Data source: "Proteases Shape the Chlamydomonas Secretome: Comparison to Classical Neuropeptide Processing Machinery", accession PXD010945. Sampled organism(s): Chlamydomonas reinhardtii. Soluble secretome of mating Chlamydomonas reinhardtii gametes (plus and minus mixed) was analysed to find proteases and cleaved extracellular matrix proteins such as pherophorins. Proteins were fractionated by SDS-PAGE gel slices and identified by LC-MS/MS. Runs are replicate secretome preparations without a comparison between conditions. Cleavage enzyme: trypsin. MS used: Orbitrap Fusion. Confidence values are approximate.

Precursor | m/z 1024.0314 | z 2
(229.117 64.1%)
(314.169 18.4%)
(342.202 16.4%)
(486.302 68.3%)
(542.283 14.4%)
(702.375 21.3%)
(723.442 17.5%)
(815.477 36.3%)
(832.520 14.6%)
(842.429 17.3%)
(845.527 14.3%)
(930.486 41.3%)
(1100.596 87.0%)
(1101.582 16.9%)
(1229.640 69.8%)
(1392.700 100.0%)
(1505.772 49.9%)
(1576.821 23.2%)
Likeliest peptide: VEIEALYEGIDLSEPLTR (99%)
Mods: none | Calculated mass: 2046.0521 Da | Matched intensity: 83% | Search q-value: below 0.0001
Fragment annotation:
1392.700	y_12
1100.596	y_10
1229.640	y_11
486.302	y_4
229.117	b_2
1505.772	y_13
930.486	y_8
1576.821	y_14
702.375	y_6
314.169	int. IEA
342.202	b_3
542.283	b_5